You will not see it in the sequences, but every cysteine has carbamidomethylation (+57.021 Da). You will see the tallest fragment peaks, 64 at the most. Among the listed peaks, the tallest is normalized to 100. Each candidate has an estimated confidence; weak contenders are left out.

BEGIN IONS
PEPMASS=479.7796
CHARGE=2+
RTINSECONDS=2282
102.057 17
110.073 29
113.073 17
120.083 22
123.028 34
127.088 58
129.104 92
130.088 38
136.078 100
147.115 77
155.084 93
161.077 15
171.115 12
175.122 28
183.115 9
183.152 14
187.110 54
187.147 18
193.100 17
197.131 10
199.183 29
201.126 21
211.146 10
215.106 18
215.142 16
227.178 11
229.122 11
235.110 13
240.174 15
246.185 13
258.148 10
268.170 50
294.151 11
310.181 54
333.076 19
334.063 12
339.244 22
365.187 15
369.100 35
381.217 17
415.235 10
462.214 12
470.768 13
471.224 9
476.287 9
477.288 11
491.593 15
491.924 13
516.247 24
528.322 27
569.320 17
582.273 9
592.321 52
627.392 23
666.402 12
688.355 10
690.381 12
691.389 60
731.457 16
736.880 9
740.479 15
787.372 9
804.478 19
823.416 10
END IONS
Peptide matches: {"GPLVLNAM(ox)K": "very high, 99%"}
Mods: oxidation on M8
Precursor mass error: +13.5 ppm
Share of listed intensity explained: 42%
Protein: ATP-dependent RNA helicase DbpA (dbpA, A0AAW9K190)
Protein positions: 458-466
Precursor neutral mass: 957.545 Da
Order not fixed by the main ion series: G1-P2, L5-N6
Annotated peaks: b2 = 155.084; y1-H2O = 129.104; y1 = 147.115; y6 = 691.389; a2 = 127.088; y5 = 592.321; b3 = 268.170; y1-NH3 = 130.088; y5-CH4SO = 528.322; y6-CH4SO = 627.392; y7 = 804.478; a3 = 240.174; y7-CH4SO = 740.479; y3 = 365.187; y2 = 294.151; y4-CH4SO = 415.235

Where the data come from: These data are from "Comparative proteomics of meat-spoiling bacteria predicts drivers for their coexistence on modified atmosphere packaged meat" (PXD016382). Conditions of this sample: material: bacterial cells; medium: meat simulation medium; time: exponential growth phase. Enzyme used for proteolysis: trypsin. Precursors were fragmented using HCD; instrument: Q Exactive HF-X.